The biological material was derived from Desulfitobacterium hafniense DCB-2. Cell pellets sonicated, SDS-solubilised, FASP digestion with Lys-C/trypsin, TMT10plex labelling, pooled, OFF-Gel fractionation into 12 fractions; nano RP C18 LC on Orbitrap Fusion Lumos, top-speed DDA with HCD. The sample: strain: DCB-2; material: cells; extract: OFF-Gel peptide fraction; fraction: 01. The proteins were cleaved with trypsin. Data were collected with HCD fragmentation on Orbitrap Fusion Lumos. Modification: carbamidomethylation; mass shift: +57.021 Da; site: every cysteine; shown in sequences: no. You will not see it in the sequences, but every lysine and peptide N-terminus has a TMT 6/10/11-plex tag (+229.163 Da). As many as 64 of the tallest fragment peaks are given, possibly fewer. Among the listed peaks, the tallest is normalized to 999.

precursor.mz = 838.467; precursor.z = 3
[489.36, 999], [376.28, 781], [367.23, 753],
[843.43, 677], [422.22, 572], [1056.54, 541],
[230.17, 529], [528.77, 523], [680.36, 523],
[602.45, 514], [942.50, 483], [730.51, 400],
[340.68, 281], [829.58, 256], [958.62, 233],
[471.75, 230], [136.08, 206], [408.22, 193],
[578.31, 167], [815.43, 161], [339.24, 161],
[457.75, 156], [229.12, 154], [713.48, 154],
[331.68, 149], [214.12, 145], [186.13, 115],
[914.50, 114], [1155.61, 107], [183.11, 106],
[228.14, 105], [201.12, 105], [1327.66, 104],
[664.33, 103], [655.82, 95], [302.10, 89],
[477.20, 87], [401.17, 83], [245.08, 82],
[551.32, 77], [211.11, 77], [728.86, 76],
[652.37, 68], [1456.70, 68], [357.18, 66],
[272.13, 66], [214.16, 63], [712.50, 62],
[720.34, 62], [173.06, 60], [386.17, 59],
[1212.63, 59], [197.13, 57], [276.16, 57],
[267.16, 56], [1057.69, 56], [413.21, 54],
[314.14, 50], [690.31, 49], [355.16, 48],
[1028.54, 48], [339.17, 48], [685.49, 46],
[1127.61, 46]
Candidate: HPSEYVNVGDEVEVQILK
Probability correct: 0.99
PTMs: only the fixed ones
Chemical formula: C107[13C]8H183N25[15N]2O35
Calculated mass: 2512.3579 Da
Bonds covered: 16 of 17
What each peak is:
376.28 → y1
489.36 → y2
602.45 → y3
730.51 → y4
829.58 → y5
958.62 → y6
1057.69 → y7
367.23 → b1
551.32 → b3
276.16 → b3^2
680.36 → b4
340.68 → b4^2
843.43 → b5
422.22 → b5^2
942.50 → b6
471.75 → b6^2
1056.54 → b7
528.77 → b7^2
1155.61 → b8
578.31 → b8^2
1212.63 → b9
1327.66 → b10
664.33 → b10^2
1456.70 → b11
728.86 → b11^2
712.50 → y4-H2O
713.48 → y4-NH3
267.16 → b3-H2O^2
331.68 → b4-H2O^2
413.21 → b5-H2O^2
655.82 → b10-NH3^2
720.34 → b11-NH3^2
339.24 → a1
652.37 → a4
815.43 → a5
914.50 → a6
1028.54 → a7
1127.61 → a8
173.06 → int. GD
186.13 → int. VN-CO
201.12 → int. EV-CO
211.11 → int. EV-H2O
214.12 → int. VN
228.14 → int. VQ
229.12 → int. EV
245.08 → int. DE
272.13 → int. VGD
302.10 → int. GDE
314.14 → int. PSE
339.17 → int. EVQ-H2O
357.18 → int. EVQ
386.17 → int. NVGD
401.17 → int. VGDE
477.20 → int. PSEY
690.31 → int. PSEYVN
136.08 → imm. Y
230.17 → whole tag